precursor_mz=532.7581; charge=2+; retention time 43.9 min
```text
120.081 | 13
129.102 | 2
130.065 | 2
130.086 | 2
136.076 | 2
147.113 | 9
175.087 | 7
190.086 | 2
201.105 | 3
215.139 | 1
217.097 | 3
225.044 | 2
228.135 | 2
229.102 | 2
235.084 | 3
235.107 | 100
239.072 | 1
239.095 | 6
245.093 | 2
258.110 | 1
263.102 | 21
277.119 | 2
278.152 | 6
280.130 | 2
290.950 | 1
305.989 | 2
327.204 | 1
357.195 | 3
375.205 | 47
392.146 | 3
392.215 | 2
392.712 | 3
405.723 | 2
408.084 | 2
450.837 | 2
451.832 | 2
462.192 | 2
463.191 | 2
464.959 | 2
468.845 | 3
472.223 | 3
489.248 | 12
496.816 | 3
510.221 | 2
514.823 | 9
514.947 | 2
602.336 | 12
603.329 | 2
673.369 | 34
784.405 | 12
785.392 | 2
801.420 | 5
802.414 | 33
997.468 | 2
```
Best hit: DFQ(+0.98)ALNPMK
Chance of being right: 99%
Competing matches: nothing close
Modifications: deamidation on Q3 | Chemical formula: C47H73N11O15S | Calculated mass: 1063.5008 Da | Error: +0.8 ppm | Explained intensity: 77% | Backbone bonds with an ion: 7 of 8 | Protein: Maleylacetoacetate isomerase (GSTZ1, O43708) | Location: 49-57 | Neutral mass: 1063.502 Da | Order taken from the database: D1-F2
Ions assigned: 235.107 a2; 375.205 y3; 673.369 y6; 802.414 y7; 263.102 b2; 120.081 F immonium; 602.336 y5; 489.248 y4; 147.113 y1; 278.152 y2; 392.146 b3; 472.223 y4-17; 357.195 y3-18; 201.105 PM-28 internal; 785.392 y7-17; 228.135 LN internal; 129.102 y1-18; 130.086 y1-17; 229.102 PM internal; 277.119 FQ(+0.98) internal; 245.093 b2-18

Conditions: Species of origin: Homo sapiens. Digestion was done with trypsin. These are HCD spectra.